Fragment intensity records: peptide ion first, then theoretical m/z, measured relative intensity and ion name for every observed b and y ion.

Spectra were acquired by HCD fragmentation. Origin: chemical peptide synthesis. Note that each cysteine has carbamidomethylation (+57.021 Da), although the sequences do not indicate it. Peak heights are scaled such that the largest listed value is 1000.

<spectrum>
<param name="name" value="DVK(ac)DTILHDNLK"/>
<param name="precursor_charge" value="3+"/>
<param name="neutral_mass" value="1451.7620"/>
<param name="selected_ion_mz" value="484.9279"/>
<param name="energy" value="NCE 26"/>
<mz_array>147.113 215.103 260.197 313.666 370.208 374.240 385.208 426.751 477.274 489.267 534.788 601.283 619.841 626.326 669.375 739.410 852.494 953.541 1068.568</mz_array>
<intensity_array>40 100 10 30 30 40 40 20 80 60 300 20 1000 160 10 130 30 50 20</intensity_array>
<ann>"y1" "b2" "y2" "y5++" "y6++" "y3" "b3" "y7++" "y8++" "y4" "y9++" "b5" "y10++" "y5" "y11++" "y6" "y7" "y8" "y9"</ann>
</spectrum>

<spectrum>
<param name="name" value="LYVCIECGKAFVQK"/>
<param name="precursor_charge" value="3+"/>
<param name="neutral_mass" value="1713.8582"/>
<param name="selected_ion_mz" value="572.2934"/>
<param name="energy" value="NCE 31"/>
<mz_array>147.113 275.171 277.155 374.240 376.223 469.250 521.308 533.771 536.254 590.313 592.345 597.786 670.328 671.320 719.863 720.854 777.462 801.394 937.492 1066.535 1179.619 1194.565 1339.650 1341.633</mz_array>
<intensity_array>180 180 750 100 50 90 80 120 20 310 130 10 1000 350 990 400 140 220 190 280 150 20 40 10</intensity_array>
<ann>"y1" "y2" "b2" "y3" "b3" "y8++" "y4" "y9++" "b4" "y10++" "y5" "b10++" "y11++" "b11++" "y12++" "b12++" "y7" "y13++" "y8" "y9" "y10" "b10" "y11" "b11"</ann>
</spectrum>

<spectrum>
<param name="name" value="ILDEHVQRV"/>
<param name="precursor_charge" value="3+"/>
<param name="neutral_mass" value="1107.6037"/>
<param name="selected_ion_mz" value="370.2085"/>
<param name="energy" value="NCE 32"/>
<mz_array>118.086 227.175 274.187 319.690 384.212 402.246 441.725 498.267 501.314 638.373 767.416 882.443</mz_array>
<intensity_array>120 20 120 610 110 810 280 180 1000 390 180 200</intensity_array>
<ann>"y1" "b2" "y2" "y5++" "y6++" "y3" "y7++" "y8++" "y4" "y5" "y6" "y7"</ann>
</spectrum>

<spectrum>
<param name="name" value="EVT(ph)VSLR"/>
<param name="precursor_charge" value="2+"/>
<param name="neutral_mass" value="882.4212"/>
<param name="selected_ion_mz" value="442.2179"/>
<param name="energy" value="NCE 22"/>
<mz_array>175.119 229.118 288.203 328.162 375.235 377.697 410.132 474.303 655.317</mz_array>
<intensity_array>70 70 80 10 1000 30 20 150 120</intensity_array>
<ann>"y1" "b2" "y2" "y5++" "y3" "y6++" "b3" "y4" "y5"</ann>
</spectrum>